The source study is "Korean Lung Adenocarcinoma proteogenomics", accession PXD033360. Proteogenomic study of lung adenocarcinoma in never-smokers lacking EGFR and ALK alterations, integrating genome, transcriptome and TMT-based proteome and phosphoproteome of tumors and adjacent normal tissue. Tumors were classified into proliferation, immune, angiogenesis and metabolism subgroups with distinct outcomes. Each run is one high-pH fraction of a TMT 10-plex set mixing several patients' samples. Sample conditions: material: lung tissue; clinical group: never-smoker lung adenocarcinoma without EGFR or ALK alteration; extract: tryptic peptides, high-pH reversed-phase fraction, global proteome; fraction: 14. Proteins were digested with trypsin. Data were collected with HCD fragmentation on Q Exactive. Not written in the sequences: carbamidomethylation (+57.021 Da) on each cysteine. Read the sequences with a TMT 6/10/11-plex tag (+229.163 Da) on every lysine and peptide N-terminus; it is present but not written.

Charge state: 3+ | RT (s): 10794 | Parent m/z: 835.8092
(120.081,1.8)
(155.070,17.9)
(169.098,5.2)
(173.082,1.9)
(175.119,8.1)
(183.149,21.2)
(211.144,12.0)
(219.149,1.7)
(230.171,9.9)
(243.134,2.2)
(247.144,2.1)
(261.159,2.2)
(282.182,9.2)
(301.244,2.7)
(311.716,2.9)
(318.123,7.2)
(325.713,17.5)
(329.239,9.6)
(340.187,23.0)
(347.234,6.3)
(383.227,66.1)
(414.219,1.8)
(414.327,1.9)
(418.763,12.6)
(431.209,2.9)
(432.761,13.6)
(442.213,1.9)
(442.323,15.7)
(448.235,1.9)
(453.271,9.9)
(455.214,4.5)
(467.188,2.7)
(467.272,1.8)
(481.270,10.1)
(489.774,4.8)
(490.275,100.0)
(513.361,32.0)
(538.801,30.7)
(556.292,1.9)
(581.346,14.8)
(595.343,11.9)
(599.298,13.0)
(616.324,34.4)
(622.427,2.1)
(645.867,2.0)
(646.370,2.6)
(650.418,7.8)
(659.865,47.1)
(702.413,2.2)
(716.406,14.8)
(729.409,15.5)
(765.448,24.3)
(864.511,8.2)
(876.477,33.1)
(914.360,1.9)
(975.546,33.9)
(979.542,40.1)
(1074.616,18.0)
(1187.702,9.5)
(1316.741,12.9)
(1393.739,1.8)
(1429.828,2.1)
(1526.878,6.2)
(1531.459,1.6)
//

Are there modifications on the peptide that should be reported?
No, nothing to report.

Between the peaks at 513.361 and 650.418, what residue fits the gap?
Gap: 137.057 | Match: histidine (H) | Residue mass: 137.059

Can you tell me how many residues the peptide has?
20 residues long.

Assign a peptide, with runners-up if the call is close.
VIAHDVDPIELVVFLPALCR [very high, 99%]

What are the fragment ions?
imm(F) at 120.081; int(PA) at 169.098; y1 at 175.119; int(PI-CO) at 183.149; int(PI) at 211.144; int(VF-CO) at 219.149; tag ion at 230.171; int(IE) at 243.134; int(VF) at 247.144; int(FL) at 261.159; int(LPA) at 282.182; a1 at 301.244; y2-NH3 at 318.123; b4++ at 325.713; b1 at 329.239; int(PIE) at 340.187; b5++ at 383.227; a2 at 414.327; y3-NH3 at 431.209; b6++ at 432.761; int(PALC) at 442.213; b2 at 442.323; y3 at 448.235; int(PIEL) at 453.271; int(DPIE) at 455.214; int(HDVD) at 467.188; b7-H2O++ at 481.270; b7++ at 490.275; b3 at 513.361; b8++ at 538.801; b9++ at 595.343; y5-NH3 at 599.298; y5 at 616.324; a4 at 622.427; b4 at 650.418; b10++ at 659.865; b11++ at 716.406; y6 at 729.409; b5 at 765.448; b6 at 864.511; y7 at 876.477; y8 at 975.546; b7 at 979.542; y9 at 1074.616; y10 at 1187.702; y11 at 1316.741; y12 at 1429.828; y13 at 1526.878

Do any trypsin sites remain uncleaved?
No.

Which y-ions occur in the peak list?
y1, y3, y5, y6, y7, y8, y9, y10, y11, y12 and y13.

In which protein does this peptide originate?
Large ribosomal subunit protein eL8 (RPL7A, P62424), residues 156 to 175.

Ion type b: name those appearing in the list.
b1, b2, b3, b4, b5, b6, b7, b8, b9, b10 and b11.